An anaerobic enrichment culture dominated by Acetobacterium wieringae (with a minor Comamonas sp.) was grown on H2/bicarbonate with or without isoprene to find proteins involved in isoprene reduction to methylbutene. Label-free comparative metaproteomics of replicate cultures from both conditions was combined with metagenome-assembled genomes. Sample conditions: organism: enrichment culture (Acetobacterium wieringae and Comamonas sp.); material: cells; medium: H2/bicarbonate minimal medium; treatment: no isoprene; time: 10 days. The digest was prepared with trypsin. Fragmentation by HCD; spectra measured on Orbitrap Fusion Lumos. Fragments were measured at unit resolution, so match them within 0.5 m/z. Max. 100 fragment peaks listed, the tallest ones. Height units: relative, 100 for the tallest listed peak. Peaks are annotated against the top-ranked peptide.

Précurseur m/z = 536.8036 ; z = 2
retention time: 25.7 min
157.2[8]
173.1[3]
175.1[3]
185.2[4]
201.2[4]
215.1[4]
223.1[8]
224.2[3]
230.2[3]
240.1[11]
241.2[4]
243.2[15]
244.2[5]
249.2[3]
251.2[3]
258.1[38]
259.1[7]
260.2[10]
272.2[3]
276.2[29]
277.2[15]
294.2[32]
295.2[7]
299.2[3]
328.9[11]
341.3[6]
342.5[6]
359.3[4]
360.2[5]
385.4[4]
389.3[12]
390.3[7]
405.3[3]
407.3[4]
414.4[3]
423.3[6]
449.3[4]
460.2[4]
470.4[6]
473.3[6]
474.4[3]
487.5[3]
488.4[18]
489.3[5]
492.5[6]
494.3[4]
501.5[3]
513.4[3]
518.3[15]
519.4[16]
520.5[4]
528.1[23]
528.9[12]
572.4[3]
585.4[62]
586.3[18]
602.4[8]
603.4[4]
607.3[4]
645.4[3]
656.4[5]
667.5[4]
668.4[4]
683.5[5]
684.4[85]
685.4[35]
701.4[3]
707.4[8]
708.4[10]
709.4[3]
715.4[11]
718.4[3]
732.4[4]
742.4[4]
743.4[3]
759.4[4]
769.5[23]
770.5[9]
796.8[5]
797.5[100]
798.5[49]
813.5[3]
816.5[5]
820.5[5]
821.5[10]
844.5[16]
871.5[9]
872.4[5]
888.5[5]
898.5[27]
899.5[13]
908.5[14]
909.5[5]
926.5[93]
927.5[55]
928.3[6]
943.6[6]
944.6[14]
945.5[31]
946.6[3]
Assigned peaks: 276.2 -> y2, 389.3 -> y3, 488.4 -> y4, 732.4 -> y6, 888.5 -> y7, 185.2 -> b2, 341.3 -> b3, 585.4 -> b5, 684.4 -> b6, 797.5 -> b7, 926.5 -> b8, 715.4 -> y6-NH3, 871.5 -> y7-NH3, 667.5 -> b6-NH3, 908.5 -> b8-H2O, 157.2 -> a2, 769.5 -> a7, 898.5 -> a8, 528.1 -> p-H2O 2+, 489.3 -> y4 isotope, 586.3 -> b5 isotope, 685.4 -> b6 isotope, 798.5 -> b7 isotope, 872.4 -> y7-NH3 isotope, 927.5 -> b8 isotope
Call: AIREDVLEK (0.99)
Modifications: none | Chemical formula: C46H81N13O16 | Precursor mass error: +0.2 ppm | Cleavages seen: 6 of 8 | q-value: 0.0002 | Residues whose order the peaks leave open: A1-I2, E4-D5